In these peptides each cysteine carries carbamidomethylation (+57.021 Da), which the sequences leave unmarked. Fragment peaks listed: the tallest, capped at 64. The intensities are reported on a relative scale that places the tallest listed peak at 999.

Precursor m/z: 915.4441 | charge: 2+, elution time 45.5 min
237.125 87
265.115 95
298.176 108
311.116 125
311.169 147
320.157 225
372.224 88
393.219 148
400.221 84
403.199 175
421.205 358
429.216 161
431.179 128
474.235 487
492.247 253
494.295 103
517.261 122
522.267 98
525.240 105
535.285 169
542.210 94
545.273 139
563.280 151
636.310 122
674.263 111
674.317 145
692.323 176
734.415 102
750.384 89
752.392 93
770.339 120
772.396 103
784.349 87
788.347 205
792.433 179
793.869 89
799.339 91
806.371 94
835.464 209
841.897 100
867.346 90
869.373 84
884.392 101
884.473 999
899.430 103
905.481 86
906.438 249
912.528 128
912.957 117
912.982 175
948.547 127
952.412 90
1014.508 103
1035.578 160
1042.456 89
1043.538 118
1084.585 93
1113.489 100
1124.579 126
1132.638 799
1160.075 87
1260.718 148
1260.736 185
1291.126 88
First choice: [Acetyl]-ASETENIKYEESFIK - 0.90
Modifications: acetylation on the N-terminus
Matched intensity: 10%
Residues whose order the peaks leave open: A1-T4, E5-N6, K8-Y9, S12-K15
Fragment assignments:
237.125 87 ?
265.115 95 ?
298.176 108 ?
311.116 125 ?
311.169 147 ?
320.157 225 ?
372.224 88 ?
393.219 148 ?
400.221 84 ?
403.199 175 ?
421.205 358 ?
429.216 161 ?
431.179 128 b4
474.235 487 ?
492.247 253 ?
494.295 103 y4
517.261 122 ?
522.267 98 y8++
525.240 105 ?
535.285 169 ?
542.210 94 b5-H2O
545.273 139 ?
563.280 151 ?
636.310 122 ?
674.263 111 b6
674.317 145 ?
692.323 176 ?
734.415 102 ?
750.384 89 ?
752.392 93 y6
770.339 120 ?
772.396 103 ?
784.349 87 ?
788.347 205 ?
792.433 179 ?
793.869 89 ?
799.339 91 ?
806.371 94 ?
835.464 209 ?
841.897 100 ?
867.346 90 ?
869.373 84 ?
884.392 101 ?
884.473 999 ?
899.430 103 ?
905.481 86 ?
906.438 249 precursor-H2O++
912.528 128 ?
912.957 117 ?
912.982 175 ?
948.547 127 ?
952.412 90 ?
1014.508 103 ?
1035.578 160 ?
1042.456 89 ?
1043.538 118 y8
1084.585 93 ?
1113.489 100 ?
1124.579 126 ?
1132.638 799 ?
1160.075 87 ?
1260.718 148 ?
1260.736 185 ?
1291.126 88 ?

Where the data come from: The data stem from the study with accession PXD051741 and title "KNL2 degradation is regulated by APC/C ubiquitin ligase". The sample material stems from Arabidopsis thaliana. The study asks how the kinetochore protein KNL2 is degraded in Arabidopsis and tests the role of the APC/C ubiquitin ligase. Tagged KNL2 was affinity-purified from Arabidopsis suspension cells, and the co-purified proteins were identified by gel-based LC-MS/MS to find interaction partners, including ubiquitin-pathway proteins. Recorded for this sample: extract: IgG bead affinity purification, in-gel tryptic digest. Protease: trypsin. Acquisition was done on maXis.